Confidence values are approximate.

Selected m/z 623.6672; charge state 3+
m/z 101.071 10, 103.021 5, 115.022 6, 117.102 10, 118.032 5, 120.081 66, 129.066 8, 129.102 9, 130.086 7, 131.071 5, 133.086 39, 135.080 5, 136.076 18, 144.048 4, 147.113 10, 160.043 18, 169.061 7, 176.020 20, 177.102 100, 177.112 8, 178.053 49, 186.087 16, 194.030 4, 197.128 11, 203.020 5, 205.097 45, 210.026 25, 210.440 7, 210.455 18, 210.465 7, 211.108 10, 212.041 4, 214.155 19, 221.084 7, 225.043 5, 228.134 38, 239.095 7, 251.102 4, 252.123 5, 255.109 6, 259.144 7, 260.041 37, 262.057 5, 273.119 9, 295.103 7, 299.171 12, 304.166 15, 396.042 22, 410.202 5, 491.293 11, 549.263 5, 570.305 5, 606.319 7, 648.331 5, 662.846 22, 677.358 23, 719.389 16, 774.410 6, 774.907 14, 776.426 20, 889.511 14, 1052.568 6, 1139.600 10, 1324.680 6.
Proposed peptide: GFVQIGQSYLVADRSTK
Match probability: 0.99
PTMs: none; Molecular formula: C83H133N23O26; Calculated monoisotopic mass: 1867.9792 Da; Mass error: +0.3 ppm; Intensity explained: 56%; Backbone bonds with an ion: 12 of 16; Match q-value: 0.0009; Measured neutral mass: 1867.980 Da; Order taken from the database: G1-F2, G6-Q7, R14-T16
Peak assignments:
- Imm-Q, 101.071
- Imm-F, 120.081
- y1-H2O+, 129.102
- y1-NH3+, 130.086
- Imm-Y, 136.076
- y1+, 147.113
- a2+, 177.102
- internal-GQ, 186.087
- b2+, 205.097
- internal-VQ, 228.134
- internal-SY, 251.102
- internal-GQS-H2O, 255.109
- internal-GQS, 273.119
- internal-QIG, 299.171
- b3+, 304.166
- y4+, 491.293
- y10++, 570.305
- y5+, 606.319
- y12++, 662.846
- y6+, 677.358
- y13++, 719.389
- y14-H2O++, 774.410
- y14-NH3++, 774.907
- y7+, 776.426
- y8+, 889.511
- y9+, 1052.568
- y10+, 1139.600
- y12+, 1324.680

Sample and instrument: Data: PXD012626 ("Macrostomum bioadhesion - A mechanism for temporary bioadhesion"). Origin (species): Macrostomum lignano. Conditions of this sample: strain: DV1; material: adhesive footprints. Proteolytic enzyme: trypsin. Instrument and fragmentation method: Q Exactive, HCD.